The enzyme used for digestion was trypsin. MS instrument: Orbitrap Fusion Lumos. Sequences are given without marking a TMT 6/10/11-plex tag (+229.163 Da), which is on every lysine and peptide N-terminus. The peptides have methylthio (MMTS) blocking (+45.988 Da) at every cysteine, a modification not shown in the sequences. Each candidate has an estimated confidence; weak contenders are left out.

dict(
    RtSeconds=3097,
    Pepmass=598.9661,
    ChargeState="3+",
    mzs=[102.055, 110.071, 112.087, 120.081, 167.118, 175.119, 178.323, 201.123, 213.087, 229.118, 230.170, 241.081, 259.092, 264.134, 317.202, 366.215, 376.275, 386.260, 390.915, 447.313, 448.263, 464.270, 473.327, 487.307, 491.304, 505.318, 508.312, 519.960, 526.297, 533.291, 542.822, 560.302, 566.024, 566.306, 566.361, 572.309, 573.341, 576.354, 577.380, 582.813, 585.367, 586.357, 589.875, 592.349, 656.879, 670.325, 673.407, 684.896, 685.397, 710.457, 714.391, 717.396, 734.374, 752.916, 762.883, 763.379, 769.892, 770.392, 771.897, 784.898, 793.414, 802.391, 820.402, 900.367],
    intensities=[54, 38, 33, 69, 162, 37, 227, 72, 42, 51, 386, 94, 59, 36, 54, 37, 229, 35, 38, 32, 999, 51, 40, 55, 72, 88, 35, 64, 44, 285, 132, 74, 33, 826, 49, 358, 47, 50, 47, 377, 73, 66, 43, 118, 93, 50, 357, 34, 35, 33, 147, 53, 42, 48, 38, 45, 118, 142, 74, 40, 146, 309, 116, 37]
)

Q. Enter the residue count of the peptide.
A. Peptide length = 11 residues.

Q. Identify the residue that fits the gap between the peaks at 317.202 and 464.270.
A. It works out to 147.068, which fits phenylalanine (F) (residue mass 147.068).

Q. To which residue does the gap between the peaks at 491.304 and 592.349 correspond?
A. The residue mass of threonine (T) is 101.048, which matches the gap of 101.045.

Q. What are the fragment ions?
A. immonium R-17 (112.087), immonium F (120.081), cleaved tag (230.170), b1 (317.202), y4-17^2 (366.215), y1 (376.275), y5^2 (448.263), b2 (464.270), y2 (491.304), b3-98 (533.291), parent-98^3 (566.306), y8^2 (582.813), y3 (592.349), b6-98 (802.391), b6 (900.367)

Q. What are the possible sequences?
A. SFS[Phospho]PGDFRTDK
Reliability: 99%

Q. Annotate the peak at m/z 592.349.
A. Ion y3 is the peak at m/z 592.349: the last 3 residues (TDK), charge 1+.